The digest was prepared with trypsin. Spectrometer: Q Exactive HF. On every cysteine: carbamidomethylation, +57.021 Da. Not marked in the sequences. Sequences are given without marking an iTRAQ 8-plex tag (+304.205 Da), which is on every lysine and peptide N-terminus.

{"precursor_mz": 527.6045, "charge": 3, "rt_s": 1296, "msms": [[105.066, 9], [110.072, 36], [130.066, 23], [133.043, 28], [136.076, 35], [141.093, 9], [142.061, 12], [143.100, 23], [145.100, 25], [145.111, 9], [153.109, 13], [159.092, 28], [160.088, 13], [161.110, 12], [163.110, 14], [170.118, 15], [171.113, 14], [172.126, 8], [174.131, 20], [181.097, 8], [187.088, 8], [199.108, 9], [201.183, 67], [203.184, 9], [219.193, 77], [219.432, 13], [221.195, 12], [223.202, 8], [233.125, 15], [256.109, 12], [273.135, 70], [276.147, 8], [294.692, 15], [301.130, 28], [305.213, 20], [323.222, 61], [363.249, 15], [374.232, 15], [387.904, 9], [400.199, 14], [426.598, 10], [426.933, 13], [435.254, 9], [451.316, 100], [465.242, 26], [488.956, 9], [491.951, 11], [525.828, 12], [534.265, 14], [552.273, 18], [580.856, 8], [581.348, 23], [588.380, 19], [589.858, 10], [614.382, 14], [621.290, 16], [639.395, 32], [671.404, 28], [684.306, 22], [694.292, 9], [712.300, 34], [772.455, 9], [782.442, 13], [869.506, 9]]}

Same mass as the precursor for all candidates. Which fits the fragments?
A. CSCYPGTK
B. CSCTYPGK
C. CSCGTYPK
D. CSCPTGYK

D
Number of matched b and y ions: 6 for A, 6 for B, 6 for C and 9 for D.

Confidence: confident, 99%
Assignments: 133.043 = immonium C(cam), 136.076 = immonium Y, 305.213 = cleaved tag, 435.254 = y5(2+), 451.316 = y1, 465.242 = b1, 534.265 = b2-18, 552.273 = b2, 614.382 = y2, 671.404 = y3, 684.306 = a3, 694.292 = b3-18, 712.300 = b3, 772.455 = y4, 869.506 = y5